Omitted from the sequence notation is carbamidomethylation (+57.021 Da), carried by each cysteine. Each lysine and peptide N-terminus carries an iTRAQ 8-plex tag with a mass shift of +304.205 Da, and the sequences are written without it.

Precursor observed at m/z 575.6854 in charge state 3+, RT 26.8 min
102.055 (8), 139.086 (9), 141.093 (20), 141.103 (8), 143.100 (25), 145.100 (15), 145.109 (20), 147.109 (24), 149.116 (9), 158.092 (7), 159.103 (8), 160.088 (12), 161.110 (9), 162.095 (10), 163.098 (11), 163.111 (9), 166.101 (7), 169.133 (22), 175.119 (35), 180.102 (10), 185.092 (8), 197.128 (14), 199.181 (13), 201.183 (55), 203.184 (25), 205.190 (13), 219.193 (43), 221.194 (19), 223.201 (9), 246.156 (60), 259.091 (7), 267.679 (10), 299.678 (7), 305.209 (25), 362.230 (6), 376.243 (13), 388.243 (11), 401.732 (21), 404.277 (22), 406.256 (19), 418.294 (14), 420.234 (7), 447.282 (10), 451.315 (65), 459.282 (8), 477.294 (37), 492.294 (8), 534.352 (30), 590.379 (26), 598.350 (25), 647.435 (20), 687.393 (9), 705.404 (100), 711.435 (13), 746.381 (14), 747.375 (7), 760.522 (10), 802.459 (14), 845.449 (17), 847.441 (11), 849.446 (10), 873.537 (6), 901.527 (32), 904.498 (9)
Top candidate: TAIDPVIIM[Oxidation]K
Estimated confidence: very strong
Bonds covered: 9 of 9; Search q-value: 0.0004; Organism: Microcystis aeruginosa
Peak identities:
y1	451.315
y2	598.350
y2^2	299.678
y3	711.435
b1	406.256
b2	477.294
b3	590.379
b4	705.404
b5	802.459
b6	901.527
y2-CH4SO	534.352
y2-CH4SO^2	267.679
y3-CH4SO	647.435
y4-CH4SO	760.522
b2-H2O	459.282
b4-H2O	687.393
intact tag	305.209

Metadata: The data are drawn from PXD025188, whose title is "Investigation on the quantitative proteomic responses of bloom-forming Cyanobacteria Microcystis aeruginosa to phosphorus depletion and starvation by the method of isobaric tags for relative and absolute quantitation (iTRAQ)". Sample origin: Microcystis aeruginosa. The study asks how phosphorus limitation changes the proteome of the bloom-forming cyanobacterium Microcystis aeruginosa FACHB-905 and its microcystin production. Cultures were grown for 7 days at 5.4, 0.054 or 0 mg/L phosphorus, and biological replicates were combined in one 8-plex iTRAQ experiment. The runs are the 15 SCX fractions of that single labelled mixture. Experimental condition: strain: FACHB-905; material: cells; medium: BG-11 with varied phosphorus; time: 7 days; mixed conditions: phosphorus 5.4 mg/L (2 replicates), 0.054 mg/L (3 replicates), 0 mg/L (3 replicates); fraction: SCX fraction 5. Protease used: trypsin. Mass spectrometer: Q Exactive HF. Fragmentation method: HCD.